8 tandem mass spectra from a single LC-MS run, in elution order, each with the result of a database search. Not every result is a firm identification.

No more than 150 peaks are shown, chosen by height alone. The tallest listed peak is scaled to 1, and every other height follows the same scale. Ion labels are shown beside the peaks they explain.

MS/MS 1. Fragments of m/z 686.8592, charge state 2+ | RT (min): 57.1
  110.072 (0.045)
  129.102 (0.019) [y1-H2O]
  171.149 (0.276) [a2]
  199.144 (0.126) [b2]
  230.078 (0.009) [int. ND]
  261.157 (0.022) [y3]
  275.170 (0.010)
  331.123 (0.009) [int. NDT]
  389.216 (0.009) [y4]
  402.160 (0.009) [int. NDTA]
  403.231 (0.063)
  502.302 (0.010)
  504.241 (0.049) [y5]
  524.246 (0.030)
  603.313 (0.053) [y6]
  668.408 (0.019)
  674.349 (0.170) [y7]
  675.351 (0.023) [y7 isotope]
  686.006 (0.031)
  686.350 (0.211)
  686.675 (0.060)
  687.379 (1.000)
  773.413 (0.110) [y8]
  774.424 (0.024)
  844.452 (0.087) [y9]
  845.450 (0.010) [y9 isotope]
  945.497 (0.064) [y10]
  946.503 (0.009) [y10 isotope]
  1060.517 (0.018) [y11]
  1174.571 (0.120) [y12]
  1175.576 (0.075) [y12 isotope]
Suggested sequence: VVNDTAVAVN(deam)QGGK, fairly confident
Mods: deamidation on N10 | Formula: C57H97N17O22 | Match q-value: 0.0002 | Organism: Pseudomonas putida | Residues the ladder does not order: G12-K14

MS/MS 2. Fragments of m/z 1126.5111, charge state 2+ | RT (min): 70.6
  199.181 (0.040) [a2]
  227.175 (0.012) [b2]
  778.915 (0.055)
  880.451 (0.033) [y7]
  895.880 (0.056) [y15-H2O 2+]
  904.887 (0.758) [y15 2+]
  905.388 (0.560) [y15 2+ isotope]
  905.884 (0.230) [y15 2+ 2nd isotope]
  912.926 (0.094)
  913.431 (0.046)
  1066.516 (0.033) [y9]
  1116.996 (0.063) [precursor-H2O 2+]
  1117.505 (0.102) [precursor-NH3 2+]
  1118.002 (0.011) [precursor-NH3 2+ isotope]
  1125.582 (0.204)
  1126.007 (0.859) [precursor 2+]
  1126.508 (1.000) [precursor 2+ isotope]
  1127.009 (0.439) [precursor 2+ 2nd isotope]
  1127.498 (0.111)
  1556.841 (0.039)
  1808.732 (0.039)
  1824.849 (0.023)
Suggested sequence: IITDPC(cam)TSC(cam)HGEGRVEEYK isolated at M+1, tentative

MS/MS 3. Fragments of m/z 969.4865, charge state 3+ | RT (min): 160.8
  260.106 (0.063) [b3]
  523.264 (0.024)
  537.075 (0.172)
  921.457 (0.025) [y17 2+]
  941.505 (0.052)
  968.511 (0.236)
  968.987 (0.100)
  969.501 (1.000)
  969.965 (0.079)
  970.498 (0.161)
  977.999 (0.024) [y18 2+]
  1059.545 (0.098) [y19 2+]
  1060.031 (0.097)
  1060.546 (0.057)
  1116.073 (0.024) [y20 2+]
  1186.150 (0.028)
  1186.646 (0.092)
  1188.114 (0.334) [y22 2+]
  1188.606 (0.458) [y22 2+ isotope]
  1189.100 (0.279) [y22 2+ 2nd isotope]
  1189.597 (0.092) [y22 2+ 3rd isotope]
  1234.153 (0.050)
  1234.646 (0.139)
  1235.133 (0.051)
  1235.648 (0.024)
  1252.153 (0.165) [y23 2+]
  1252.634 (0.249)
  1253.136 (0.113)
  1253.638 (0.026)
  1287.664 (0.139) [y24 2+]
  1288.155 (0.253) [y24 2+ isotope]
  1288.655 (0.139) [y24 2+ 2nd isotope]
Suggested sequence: GAMAAQGSLYLNSARPMVSENGNSPLLR isolated at M+2, fairly confident
Mods: none | Formula: C122H202N38O40S2 | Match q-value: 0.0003 | Organism: Pseudomonas putida | Residues the ladder does not order: G1-M3, G7-S8, N12-R28

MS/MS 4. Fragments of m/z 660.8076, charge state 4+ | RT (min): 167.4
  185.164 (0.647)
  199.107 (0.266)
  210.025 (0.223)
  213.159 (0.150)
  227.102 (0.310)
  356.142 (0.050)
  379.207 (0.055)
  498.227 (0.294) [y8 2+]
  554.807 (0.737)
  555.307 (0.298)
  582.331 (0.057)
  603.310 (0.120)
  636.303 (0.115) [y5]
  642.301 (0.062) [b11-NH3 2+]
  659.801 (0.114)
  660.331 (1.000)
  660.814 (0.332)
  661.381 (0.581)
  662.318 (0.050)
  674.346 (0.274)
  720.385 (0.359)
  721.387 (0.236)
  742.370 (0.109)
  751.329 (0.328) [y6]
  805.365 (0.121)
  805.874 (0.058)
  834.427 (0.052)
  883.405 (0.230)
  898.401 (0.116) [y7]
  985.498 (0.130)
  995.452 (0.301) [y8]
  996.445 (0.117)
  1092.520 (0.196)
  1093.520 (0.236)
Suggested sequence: QGGQWQVIHEHWSAPFDMETQK isolated at M+1, tentative

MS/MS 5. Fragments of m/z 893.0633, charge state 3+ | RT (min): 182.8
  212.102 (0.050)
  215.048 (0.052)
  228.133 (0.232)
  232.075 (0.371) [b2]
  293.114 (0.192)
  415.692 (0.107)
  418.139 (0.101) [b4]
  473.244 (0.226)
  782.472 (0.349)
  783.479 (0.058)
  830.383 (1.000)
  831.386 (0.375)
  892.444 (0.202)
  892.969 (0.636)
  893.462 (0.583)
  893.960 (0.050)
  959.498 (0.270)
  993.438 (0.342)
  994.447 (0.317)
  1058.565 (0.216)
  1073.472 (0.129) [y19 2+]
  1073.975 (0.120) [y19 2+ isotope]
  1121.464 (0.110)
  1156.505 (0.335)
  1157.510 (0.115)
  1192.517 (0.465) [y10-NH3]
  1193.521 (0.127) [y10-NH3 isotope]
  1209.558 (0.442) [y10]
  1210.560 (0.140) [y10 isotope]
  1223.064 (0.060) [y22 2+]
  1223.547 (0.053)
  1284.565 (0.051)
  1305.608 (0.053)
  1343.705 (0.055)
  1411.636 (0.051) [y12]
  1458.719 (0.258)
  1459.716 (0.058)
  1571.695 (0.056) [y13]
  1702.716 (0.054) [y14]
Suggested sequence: AC(cam)ADLSAATLMC(cam)TTPDMFDTAERK isolated at M+1, leaning; else AC(cam)ADLASATLMC(cam)TTPDMFDTAERK isolated at M+1, doubtful

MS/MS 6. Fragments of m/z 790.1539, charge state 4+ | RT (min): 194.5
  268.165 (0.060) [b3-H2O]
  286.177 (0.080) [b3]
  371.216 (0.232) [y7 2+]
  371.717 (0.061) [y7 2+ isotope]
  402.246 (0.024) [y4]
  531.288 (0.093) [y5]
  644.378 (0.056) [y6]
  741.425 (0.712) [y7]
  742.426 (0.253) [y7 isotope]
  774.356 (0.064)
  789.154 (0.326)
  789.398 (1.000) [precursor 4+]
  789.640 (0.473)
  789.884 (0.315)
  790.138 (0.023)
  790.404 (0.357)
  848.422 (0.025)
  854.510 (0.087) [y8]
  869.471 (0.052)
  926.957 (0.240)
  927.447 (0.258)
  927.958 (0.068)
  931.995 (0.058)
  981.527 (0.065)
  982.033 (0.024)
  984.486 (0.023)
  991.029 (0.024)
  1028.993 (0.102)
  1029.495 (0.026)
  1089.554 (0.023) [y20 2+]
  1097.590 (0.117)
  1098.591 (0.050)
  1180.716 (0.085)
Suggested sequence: VVSM(ox)PC(cam)TSVFDAQDAAYKQSVLPLEVGAR isolated at M+3, fairly confident
Mods: oxidation on M4 and carbamidomethylation on C6 | Formula: C137H220N36O45S2 | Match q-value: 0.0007 | Organism: Pseudomonas putida | Residues the ladder does not order: V1-S3, M4-V9, F10-V21, V26-R29

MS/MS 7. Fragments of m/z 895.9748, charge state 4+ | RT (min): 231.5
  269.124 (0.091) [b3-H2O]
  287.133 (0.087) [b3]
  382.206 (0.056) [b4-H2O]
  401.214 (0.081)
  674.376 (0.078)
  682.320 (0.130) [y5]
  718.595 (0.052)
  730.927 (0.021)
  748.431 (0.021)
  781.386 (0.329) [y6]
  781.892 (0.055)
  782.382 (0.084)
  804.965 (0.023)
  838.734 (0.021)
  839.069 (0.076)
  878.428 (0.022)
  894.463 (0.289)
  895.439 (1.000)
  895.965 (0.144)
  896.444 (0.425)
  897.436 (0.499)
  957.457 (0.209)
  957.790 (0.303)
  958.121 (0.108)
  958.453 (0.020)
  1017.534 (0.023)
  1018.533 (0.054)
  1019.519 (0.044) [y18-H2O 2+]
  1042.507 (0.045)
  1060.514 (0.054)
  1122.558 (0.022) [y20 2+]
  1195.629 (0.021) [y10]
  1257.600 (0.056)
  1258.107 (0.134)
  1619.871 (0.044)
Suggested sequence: GQTLPVIDLSQAIGMRPLQPGPDSTIIVTEYNR isolated at M+1, tentative; else GQTLPVIDLSQAIGM(ox)RPLLPGPDSTIIVTEYNR, doubtful

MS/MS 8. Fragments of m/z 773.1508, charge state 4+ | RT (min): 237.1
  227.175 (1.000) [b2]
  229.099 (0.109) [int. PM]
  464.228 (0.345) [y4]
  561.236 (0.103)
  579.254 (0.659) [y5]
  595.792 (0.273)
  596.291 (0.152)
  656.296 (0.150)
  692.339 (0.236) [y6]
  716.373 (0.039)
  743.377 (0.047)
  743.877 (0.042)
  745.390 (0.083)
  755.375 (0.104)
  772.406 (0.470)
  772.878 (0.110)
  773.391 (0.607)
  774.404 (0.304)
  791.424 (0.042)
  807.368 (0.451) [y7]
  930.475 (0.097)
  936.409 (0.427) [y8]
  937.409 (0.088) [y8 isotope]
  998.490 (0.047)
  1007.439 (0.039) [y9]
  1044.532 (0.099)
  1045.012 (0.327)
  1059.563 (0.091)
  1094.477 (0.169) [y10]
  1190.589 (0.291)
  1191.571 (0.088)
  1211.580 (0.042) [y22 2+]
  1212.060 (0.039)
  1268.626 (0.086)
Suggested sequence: ILVPMINEAIFVRQEGLASAEDIDTGMR isolated at M+1, fairly confident
Mods: none | Formula: C134H222N36O43S2 | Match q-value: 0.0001 | Organism: Pseudomonas putida | Residues the ladder does not order: V3-I6, N7-A18, T25-R28

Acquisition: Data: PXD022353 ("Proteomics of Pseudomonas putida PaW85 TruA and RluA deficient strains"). Biological source: Pseudomonas putida KT2440. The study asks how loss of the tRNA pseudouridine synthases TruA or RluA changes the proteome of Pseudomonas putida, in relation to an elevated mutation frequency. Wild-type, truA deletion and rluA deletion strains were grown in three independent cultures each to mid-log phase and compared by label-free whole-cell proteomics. Recorded for this sample: strain: PaW85 (KT2440 isogenic); material: whole cells; genotype: rluA deletion; medium: M9 glucose + casamino acids; time: mid-log phase. Cleaved with trypsin. MS instrument: LTQ Orbitrap XL.